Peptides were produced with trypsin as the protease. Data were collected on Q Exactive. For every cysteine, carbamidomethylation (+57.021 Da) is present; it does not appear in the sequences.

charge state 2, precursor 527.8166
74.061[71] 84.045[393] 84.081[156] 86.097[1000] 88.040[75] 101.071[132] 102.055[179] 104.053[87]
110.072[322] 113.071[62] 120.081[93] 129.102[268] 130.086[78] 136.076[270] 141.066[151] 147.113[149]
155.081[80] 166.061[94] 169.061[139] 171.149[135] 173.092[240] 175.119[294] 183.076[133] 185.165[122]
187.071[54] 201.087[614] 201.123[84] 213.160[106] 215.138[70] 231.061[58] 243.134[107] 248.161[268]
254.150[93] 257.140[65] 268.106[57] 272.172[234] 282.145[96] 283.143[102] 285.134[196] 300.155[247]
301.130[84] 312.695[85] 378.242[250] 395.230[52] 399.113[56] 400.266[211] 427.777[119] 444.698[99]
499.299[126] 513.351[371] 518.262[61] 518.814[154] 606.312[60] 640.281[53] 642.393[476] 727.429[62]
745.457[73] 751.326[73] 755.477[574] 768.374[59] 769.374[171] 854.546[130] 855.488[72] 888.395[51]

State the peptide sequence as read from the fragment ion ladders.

The 2+ precursor ion, m/z 527.8166, has neutral mass 1053.619 Da.

The y ladder begins at 19.018 (water plus a proton) and is read from the C-terminus:
y1 175.119: +156.101 = R
y2 272.172: +97.053 = P
y3 400.266: +128.094 = K
y4 513.351: +113.085 = L/I
y5 642.393: +129.042 = E
y6 755.477: +113.084 = L/I
y7 854.546: +99.069 = V
Remaining mass between the last y ion and MH+: 200.08 = maybe A + E; order not shown

b series from the N-terminal end, starting value H+ (1.007):
b2 201.087: +200.080 = maybe A + E; order not shown
b3 300.155: +99.068 = V

Together the steps give <200.080>VLELKPR, with each open stretch written as its mass. Mass does not tell L from I, so L stands for either.

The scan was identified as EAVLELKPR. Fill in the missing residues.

EA accounts for the 200.080 gap (calc. 200.080).
Its calculated mass is 1053.618 Da, and the precursor gives 1053.619.

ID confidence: 0.99
Assigned peaks: {"Imm-L/I": 86.097, "b2+": 201.087, "y6+": 755.477, "y5+": 642.393, "Imm-E-H2O": 84.045, "y4+": 513.351, "y1+": 175.119, "y6++": 378.242, "b3+": 300.155, "a2+": 173.092, "y2+": 272.172, "y3+": 400.266, "a1+": 102.055, "Imm-K-NH3": 84.081, "p-H2O++": 518.814, "b2-H2O+": 183.076, "y7+": 854.546, "internal-VL-CO": 185.165, "y7++": 427.777, "internal-LE": 243.134, "internal-VL": 213.160, "b3-H2O+": 282.145, "y5-H2O++": 312.695, "internal-LE-CO": 215.138, "b4-H2O+": 395.230}